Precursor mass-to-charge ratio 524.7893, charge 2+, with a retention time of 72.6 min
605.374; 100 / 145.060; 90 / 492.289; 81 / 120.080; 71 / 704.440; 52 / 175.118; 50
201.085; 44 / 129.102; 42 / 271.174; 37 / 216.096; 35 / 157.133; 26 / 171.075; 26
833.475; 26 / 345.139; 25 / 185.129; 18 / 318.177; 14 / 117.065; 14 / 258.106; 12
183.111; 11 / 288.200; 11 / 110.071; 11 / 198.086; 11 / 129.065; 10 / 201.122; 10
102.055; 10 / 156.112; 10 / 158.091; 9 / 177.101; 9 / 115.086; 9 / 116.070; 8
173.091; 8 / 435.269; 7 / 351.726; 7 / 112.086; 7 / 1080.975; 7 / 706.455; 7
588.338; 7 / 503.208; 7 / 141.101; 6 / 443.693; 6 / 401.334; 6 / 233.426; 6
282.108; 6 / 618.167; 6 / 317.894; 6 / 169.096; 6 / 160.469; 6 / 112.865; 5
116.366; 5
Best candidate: SGAEVLGFLR
Confidence: 99%
Mods: none; Intensity explained: 73%; From protein: ABC transporter ATP-binding protein (SCO3089, Q9KZ60); Organism: Streptomyces coelicolor; Precursor neutral mass: 1047.564 Da; Order not fixed by the main ion series: S1-G2
Peak annotations: 175.118 = y1, 288.200 = y2, 435.269 = y3, 492.289 = y4, 605.374 = y5, 704.440 = y6, 833.475 = y7, 145.060 = b2, 216.096 = b3, 345.139 = b4, 158.091 = y1-NH3, 271.174 = y2-NH3, 588.338 = y5-NH3, 198.086 = b3-H2O, 117.065 = a2, 129.065 = GA internal, 173.091 = AE-CO internal, 201.085 = AE internal, 258.106 = GAE internal, 318.177 = LGF internal, 102.055 = Imm-E, 112.086 = Imm-R-NH3, 120.080 = Imm-F

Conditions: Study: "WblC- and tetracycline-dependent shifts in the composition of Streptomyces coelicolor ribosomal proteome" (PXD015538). Species of origin: Streptomyces coelicolor A3(2). Conditions of this sample: strain: A3(2); material: 70S ribosome fraction; genotype: wild type; treatment: untreated. Proteolysis: trypsin. Note that the data were acquired on Q Exactive with HCD fragmentation.